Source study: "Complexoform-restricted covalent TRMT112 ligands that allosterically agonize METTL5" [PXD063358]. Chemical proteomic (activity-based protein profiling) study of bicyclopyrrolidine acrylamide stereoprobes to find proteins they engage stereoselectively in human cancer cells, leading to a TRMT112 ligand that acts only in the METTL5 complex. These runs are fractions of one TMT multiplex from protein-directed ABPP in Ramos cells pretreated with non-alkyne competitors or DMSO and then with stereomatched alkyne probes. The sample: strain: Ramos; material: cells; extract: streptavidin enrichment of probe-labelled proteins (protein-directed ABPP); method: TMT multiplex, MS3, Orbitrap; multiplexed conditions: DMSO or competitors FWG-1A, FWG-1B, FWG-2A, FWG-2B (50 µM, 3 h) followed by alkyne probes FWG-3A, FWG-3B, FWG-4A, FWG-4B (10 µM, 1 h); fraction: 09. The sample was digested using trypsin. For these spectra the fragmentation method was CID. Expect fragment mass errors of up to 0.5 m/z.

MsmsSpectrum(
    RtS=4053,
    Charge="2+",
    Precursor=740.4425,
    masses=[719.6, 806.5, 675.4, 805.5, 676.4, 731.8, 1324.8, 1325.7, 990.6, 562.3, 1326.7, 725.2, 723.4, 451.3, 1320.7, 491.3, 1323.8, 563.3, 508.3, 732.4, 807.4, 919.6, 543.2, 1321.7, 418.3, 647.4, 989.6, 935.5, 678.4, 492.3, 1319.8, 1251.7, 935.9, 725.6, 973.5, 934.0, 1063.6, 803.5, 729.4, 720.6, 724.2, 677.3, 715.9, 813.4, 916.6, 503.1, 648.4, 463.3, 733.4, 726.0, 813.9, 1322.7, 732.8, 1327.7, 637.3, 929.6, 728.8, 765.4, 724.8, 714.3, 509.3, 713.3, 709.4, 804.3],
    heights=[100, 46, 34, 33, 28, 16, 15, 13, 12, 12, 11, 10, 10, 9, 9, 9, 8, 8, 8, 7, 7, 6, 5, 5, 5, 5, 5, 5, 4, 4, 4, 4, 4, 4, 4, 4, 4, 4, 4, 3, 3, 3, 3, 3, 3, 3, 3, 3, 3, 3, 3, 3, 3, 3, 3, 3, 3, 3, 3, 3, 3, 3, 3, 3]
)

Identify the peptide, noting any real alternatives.
(+304.21)-WAIPAEGK(+304.21)
Reliability: very high

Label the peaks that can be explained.
y1 451.3, a1 463.3, b1 491.3, y2 508.3, y2 iso1 509.3, b2 562.3, y3 637.3, a3 647.4, b3 675.4, y5 805.5, y7 989.6